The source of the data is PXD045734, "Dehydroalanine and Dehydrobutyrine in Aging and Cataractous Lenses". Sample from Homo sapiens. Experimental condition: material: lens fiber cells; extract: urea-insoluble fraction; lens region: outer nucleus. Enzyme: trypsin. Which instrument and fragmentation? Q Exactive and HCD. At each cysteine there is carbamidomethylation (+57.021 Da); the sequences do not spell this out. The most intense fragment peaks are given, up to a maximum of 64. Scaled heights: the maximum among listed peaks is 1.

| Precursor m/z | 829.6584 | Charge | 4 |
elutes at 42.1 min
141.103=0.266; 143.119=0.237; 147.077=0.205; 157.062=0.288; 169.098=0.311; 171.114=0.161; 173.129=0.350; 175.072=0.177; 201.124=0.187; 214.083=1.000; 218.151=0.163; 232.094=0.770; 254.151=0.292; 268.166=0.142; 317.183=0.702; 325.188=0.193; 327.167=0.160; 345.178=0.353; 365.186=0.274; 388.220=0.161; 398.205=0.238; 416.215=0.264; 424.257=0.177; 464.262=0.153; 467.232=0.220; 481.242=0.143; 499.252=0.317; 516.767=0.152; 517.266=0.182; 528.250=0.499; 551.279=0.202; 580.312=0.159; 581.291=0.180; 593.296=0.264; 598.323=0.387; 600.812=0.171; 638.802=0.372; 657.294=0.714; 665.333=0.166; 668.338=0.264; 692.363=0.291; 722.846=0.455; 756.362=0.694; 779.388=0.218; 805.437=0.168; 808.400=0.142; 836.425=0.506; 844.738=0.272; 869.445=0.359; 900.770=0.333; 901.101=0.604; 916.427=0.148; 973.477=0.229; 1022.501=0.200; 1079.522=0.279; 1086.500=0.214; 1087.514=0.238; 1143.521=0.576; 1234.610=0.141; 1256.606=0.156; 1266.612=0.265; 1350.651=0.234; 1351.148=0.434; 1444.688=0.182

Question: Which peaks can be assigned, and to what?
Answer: 214.083 [b3-H2O] | 232.094 [b3] | 657.294 [y5] | 317.183 [a4] | 756.362 [y6] | 901.101 [y25+++ M+1] | 1143.521 [y10] | 528.250 [y4] | 1351.148 [y25++ M+1] | 598.323 [b7-H2O] | 869.445 [y7] | 345.178 [b4] | 900.770 [y25+++] | 499.252 [b6-H2O] | 169.098 [internal PA] | 692.363 [y6-CH4SO] | 157.062 [b2-H2O] | 1079.522 [y10-CH4SO] | 365.186 [y3] | 844.738 [y23+++] | 141.103 [internal PA-CO] | 1266.612 [y23++] | 416.215 [b5] | 668.338 [internal PGLERD] | 593.296 [y5-CH4SO] | 398.205 [b5-H2O] | 143.119 [internal GL-CO] | 1350.651 [y25++] | 1086.500 [y9] | 147.077 [a2] | 1022.501 [y9-CH4SO] | 201.124 [y2-NH3] | 517.266 [b6] | 175.072 [b2] | 218.151 [y2] | 388.220 [a5] | 171.114 [internal GL] | 327.167 [b4-H2O] | 1256.606 [y11] | 268.166 [internal VPA] | 1234.610 [y23-CH4SO++]

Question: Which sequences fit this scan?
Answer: SSGLATVPAPGLERDHGAVEDLGGCLVEYM(+15.99)AK (almost certain, 99%)